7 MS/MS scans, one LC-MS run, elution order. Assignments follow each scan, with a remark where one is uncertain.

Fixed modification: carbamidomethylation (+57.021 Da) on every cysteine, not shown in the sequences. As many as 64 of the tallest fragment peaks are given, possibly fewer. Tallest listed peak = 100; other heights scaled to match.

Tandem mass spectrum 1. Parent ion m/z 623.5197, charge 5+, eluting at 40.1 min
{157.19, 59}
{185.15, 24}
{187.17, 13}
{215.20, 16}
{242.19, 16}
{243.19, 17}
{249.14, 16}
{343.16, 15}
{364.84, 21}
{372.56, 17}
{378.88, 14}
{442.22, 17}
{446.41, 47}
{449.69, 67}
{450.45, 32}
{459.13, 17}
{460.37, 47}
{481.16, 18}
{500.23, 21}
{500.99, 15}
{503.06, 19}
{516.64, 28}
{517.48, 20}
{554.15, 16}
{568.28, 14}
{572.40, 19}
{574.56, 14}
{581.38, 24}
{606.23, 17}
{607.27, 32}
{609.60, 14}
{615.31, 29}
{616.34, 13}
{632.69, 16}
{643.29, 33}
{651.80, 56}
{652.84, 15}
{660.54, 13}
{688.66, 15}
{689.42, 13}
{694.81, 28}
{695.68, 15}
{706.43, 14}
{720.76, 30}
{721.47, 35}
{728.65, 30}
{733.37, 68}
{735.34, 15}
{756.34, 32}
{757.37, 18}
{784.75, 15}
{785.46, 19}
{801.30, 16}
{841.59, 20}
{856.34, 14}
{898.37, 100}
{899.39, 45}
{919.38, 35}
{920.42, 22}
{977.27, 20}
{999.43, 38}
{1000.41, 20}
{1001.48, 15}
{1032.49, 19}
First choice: ALSD(-18.01)HHIYLEGTLLKPNMVTPGHACTQK
Confidence: 60%
Other contenders: ALS(-18.01)DHHIYLEGTLLKPNMVTPGHACTQK (confidence 25%)
Matched peaks under the best match: 607.27 [y5], 801.30 [y7], 898.37 [y8], 449.69 [y8²⁺], 999.43 [y9], 500.23 [y9²⁺], 720.76 [y13²⁺], 841.59 [y15²⁺], 651.80 [y18³⁺], 185.15 [b2], 643.29 [b6], 756.34 [b7], 378.88 [b7²⁺], 919.38 [b8], 460.37 [b8²⁺], 1032.49 [b9], 581.38 [b10²⁺], 660.54 [b12²⁺], 157.19 [a2], 615.31 [a6 or y11²⁺], 977.27 [y18²⁺ or y26³⁺], 757.37 [b7 13C], 899.39 [y8 13C], 920.42 [b8 13C], 1000.41 [y9 13C]

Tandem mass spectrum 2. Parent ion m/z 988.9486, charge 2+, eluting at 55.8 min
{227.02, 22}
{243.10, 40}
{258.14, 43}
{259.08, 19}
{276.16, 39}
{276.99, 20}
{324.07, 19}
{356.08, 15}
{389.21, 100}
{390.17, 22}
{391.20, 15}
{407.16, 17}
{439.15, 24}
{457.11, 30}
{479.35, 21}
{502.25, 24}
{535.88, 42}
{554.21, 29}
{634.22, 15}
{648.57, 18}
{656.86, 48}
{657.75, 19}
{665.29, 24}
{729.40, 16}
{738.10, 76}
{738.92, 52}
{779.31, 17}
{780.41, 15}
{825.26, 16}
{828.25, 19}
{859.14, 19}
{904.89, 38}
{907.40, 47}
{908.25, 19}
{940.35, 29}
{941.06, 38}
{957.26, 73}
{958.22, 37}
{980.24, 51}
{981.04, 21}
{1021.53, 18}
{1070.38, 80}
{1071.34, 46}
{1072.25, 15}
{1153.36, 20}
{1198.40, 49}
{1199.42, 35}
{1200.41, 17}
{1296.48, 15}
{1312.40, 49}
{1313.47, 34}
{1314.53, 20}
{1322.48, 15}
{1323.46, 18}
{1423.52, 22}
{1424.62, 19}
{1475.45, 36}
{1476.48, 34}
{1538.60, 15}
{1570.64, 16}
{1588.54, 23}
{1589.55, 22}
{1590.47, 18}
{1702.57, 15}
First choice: PPEDDGGCEIQNYILEK
Confidence: 99%
Mass error: -0.3 ppm | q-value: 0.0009 | Cleavage: one end was not made by the enzyme
Matched peaks: 276.16 [y2], 389.21 [y3], 502.25 [y4], 665.29 [y5], 779.31 [y6], 907.40 [y7], 1423.52 [y12], 1538.60 [y13], 940.35 [y16²⁺], 324.07 [b3], 439.15 [b4], 554.21 [b5], 828.25 [b8], 957.26 [b9], 1070.38 [b10], 1198.40 [b11], 1312.40 [b12], 1475.45 [b13], 1588.54 [b14], 1570.64 [b14-H2O], 980.24 [precursor-H2O²⁺], 390.17 [y3 13C], 908.25 [y7 13C], 958.22 [b9 13C], 1071.34 [b10 13C], 1199.42 [b11 13C], 1313.47 [b12 13C], 1424.62 [y12 13C], 1476.48 [b13 13C], 1589.55 [b14 13C]

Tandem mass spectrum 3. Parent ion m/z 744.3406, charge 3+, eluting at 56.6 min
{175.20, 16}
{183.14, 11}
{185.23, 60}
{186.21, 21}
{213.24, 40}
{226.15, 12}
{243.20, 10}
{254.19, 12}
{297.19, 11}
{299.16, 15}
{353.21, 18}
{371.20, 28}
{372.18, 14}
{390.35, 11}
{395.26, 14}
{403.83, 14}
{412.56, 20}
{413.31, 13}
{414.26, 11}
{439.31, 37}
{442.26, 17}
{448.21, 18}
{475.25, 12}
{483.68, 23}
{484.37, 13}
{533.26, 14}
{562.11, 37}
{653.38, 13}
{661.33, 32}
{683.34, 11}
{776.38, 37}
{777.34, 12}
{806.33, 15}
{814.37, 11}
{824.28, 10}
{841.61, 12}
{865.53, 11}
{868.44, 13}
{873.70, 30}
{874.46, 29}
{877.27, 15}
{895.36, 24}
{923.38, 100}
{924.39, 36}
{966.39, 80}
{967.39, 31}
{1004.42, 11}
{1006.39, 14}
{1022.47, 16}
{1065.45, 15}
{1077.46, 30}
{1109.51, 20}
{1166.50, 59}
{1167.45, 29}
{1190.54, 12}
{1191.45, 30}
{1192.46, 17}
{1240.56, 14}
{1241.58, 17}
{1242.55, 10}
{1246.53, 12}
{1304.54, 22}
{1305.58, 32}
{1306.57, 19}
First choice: RGT(+79.97)GGVDTAAVGSVFDVSNADR
Confidence: 70%
Other contenders: RGTGGVDT(+79.97)AAVGSVFDVSNADR (confidence 10%)
Matched peaks under the best match: 175.20 [y1], 475.25 [y4], 661.33 [y6], 776.38 [y7], 923.38 [y8], 1022.47 [y9], 1109.51 [y10], 1166.50 [y11], 395.26 [b3], 824.28 [b8], 412.56 [b8²⁺], 895.36 [b9], 448.21 [b9²⁺], 966.39 [b10], 483.68 [b10²⁺], 1065.45 [b11], 533.26 [b11²⁺], 297.19 [b3-H3PO4], 806.33 [b8-H2O], 877.27 [b9-H2O], 868.44 [b10-H3PO4], 484.37 [b11-H3PO4²⁺], 562.11 [y5 or b12²⁺], 777.34 [y7 13C], 924.39 [y8 13C], 967.39 [b10 13C], 1167.45 [y11 13C]

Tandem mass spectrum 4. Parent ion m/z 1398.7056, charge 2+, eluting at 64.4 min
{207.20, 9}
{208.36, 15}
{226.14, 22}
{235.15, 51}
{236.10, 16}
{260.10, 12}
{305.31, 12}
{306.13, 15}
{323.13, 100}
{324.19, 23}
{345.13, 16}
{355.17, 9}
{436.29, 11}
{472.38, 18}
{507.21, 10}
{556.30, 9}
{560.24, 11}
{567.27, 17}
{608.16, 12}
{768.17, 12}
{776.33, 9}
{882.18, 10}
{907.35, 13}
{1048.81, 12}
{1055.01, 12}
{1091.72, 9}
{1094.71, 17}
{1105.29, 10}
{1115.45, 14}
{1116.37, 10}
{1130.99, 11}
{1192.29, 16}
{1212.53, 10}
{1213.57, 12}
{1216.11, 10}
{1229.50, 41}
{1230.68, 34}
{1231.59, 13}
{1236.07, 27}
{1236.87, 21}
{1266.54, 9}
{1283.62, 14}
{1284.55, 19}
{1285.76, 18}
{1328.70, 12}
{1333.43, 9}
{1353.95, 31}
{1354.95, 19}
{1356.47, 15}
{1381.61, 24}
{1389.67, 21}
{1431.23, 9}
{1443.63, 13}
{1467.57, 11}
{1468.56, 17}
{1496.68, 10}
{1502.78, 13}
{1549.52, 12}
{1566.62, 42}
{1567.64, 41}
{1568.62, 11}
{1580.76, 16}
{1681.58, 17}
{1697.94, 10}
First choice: TTGIVLDSGDGVTHNVPIYEGYALPHA
Confidence: 90%
Mass error: +7.2 ppm | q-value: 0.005 | Cleavage: one end was not made by the enzyme
Matched peaks: 1443.63 [y13], 1580.76 [y14], 260.10 [b3], 472.38 [b5], 1115.45 [b12], 1467.57 [b15], 1566.62 [b16], 306.13 [y3-H2O], 355.17 [b4-H2O], 567.27 [b6-H2O], 345.13 [a4], 1212.53 [y11-H2O or y23²⁺], 1353.95 [b14 or b26²⁺], 1389.67 [precursor-H2O²⁺], 1116.37 [b12 13C], 1567.64 [b16 13C]

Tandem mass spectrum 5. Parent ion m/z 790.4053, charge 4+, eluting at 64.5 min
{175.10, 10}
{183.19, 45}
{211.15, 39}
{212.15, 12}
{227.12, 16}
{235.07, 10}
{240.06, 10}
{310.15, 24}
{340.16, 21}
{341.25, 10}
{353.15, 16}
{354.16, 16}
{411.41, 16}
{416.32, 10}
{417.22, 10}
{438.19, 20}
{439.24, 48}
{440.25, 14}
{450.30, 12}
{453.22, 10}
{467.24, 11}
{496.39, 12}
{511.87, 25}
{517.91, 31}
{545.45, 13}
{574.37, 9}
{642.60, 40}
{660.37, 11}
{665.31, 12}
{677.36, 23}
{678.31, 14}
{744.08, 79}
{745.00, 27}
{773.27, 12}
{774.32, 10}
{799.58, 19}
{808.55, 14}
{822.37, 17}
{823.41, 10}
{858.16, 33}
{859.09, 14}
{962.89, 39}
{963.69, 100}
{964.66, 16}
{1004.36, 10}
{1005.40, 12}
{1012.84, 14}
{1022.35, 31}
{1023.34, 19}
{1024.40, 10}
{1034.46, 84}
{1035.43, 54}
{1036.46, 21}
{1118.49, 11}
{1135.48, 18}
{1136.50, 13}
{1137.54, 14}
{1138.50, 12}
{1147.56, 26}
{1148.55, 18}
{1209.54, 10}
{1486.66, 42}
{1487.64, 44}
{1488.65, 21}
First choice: YASICQQNGIVPIVEPEILPDGDHD(-18.01)LKR
Confidence: 20%
Other contenders: YASICQQNGIVPIVEPEILPDGD(-18.01)HDLKR (confidence 15%)
Matched peaks under the best match: 175.10 [y1], 416.32 [y3], 822.37 [y7], 1034.46 [y9], 517.91 [y9²⁺], 1147.56 [y10], 574.37 [y10²⁺], 1486.66 [y13], 744.08 [y13²⁺], 808.55 [y14²⁺], 858.16 [y15²⁺], 962.89 [y17²⁺], 642.60 [y17³⁺], 1012.84 [y18²⁺], 235.07 [b2], 1022.35 [b9], 1135.48 [b10], 799.58 [y14-H2O²⁺], 417.22 [b4-H2O], 1004.36 [b9-H2O], 1005.40 [b9-NH3], 1118.49 [b10-NH3], 823.41 [y7 13C], 1023.34 [b9 13C], 1035.43 [y9 13C], 1136.50 [b10 13C], 1148.55 [y10 13C], 1487.64 [y13 13C]

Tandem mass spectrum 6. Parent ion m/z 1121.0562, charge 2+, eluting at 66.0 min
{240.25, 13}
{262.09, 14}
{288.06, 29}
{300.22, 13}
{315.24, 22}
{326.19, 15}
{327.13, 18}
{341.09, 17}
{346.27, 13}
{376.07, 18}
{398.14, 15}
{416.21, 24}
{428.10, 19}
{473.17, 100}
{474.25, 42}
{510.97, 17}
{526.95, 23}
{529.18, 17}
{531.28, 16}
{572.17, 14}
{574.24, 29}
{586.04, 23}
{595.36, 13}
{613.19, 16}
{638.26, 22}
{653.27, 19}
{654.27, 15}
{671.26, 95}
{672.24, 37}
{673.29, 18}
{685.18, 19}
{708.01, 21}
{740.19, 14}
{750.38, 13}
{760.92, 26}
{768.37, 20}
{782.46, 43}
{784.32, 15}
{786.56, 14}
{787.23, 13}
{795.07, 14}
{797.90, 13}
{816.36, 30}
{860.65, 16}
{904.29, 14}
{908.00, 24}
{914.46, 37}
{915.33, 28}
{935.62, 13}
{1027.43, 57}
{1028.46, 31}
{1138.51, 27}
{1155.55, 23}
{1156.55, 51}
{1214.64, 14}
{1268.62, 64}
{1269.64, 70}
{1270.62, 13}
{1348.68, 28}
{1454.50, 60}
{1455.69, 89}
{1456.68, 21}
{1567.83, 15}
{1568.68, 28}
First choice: TGVTGEQIWLQ(+0.98)INEPTPNDK
Confidence: 90%
Mass error: +0.8 ppm | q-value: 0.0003
Matched peaks: 262.09 [y2], 376.07 [y3], 473.17 [y4], 574.24 [y5], 671.26 [y6], 914.46 [y8], 1027.43 [y9], 1156.55 [y10], 1269.64 [y11], 1455.69 [y12], 1568.68 [y13], 416.21 [b5], 673.29 [b7], 1214.64 [b11], 653.27 [y6-H2O], 1138.51 [y10-H2O], 240.25 [b3-H2O], 341.09 [b4-H2O], 398.14 [b5-H2O], 768.37 [b8-H2O], 474.25 [y4 13C], 672.24 [y6 13C], 915.33 [y8 13C], 1028.46 [y9 13C], 1270.62 [y11 13C], 1456.68 [y12 13C]

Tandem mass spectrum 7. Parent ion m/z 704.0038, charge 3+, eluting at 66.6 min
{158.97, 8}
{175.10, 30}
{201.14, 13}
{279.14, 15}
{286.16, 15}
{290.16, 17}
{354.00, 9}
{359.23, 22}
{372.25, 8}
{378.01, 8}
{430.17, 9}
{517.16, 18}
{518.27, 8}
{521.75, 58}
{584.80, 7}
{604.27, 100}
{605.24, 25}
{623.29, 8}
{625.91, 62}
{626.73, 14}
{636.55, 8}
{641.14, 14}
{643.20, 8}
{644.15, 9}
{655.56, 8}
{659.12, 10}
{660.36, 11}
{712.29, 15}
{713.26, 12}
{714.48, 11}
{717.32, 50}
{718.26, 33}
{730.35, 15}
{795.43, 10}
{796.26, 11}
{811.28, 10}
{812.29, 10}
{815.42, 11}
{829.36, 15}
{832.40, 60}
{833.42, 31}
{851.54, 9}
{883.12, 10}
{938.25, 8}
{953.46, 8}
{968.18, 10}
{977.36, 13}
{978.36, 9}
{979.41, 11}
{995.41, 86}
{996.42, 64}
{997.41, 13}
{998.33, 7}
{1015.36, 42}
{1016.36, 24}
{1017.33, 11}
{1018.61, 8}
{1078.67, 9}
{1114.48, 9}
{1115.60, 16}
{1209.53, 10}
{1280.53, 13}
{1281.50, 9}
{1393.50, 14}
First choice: GTGGVDTAAVADVYDISNIDR with an M+1 precursor
Confidence: 55%
Matched peaks: 175.10 [y1], 290.16 [y2], 517.16 [y4], 604.27 [y5], 717.32 [y6], 359.23 [y6²⁺], 832.40 [y7], 995.41 [y8], 1209.53 [y10], 1280.53 [y11], 158.97 [b2], 372.25 [b5], 659.12 [b8], 730.35 [b9], 829.36 [b10], 1015.36 [b12], 1114.48 [b13], 968.18 [b20²⁺], 815.42 [y7-NH3], 977.36 [y8-H2O], 712.29 [b9-H2O], 641.14 [y11²⁺ or b8-H2O], 518.27 [y4 13C], 833.42 [y7 13C], 978.36 [y8-H2O 13C], 996.42 [y8 13C], 1016.36 [b12 13C], 1281.50 [y11 13C]

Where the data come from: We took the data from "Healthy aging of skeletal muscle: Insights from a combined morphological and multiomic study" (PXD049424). Sample organism: Homo sapiens. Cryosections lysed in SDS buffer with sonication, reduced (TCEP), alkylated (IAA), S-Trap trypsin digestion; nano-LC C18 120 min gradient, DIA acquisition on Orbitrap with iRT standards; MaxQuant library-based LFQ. Conditions of this sample: material: skeletal muscle biopsy; clinical group: healthy (no neuromuscular disorder); extract: whole tissue protein lysate, tryptic digest. The protein sample was treated with trypsin for digestion. Acquisition: HCD on Orbitrap Fusion Lumos. Fragments were measured at unit resolution, so match them within 0.5 m/z.